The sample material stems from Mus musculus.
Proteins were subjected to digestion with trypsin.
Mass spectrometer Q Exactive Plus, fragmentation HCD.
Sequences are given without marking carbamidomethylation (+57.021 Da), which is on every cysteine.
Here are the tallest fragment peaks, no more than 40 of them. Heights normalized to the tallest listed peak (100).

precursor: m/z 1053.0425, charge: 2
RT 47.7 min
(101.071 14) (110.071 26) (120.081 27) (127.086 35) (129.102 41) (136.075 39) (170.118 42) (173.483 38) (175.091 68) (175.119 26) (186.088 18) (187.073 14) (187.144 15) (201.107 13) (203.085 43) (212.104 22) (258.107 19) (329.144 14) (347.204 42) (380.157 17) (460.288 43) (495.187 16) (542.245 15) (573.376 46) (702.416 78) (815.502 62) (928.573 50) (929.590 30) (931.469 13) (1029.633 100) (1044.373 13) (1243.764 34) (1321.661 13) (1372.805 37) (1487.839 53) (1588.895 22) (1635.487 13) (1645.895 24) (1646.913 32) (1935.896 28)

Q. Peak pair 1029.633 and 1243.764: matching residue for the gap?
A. The spacing of 214.131 matches lysine (K) with hydroxyisobutyrylation, whose residue mass is 214.132.

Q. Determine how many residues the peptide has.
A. Length: 19 residues.

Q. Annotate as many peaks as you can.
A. 1029.63 y9, 702.42 y6, 175.09 a2, 815.50 y7, 1487.84 y12, 928.57 y8, 573.38 y5, 460.29 y4, 203.09 b2, 347.20 y3, 1372.81 y11, 1243.76 y10, 175.12 y1, 1645.90 y14, 1588.90 y13, 258.11 int(EGA), 186.09 int(GAG), 187.07 int(EG)

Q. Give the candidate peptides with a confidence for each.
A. AMEGAGTDEK[hydroxyisobutyryl]TLIEILATR
Conf.: 90%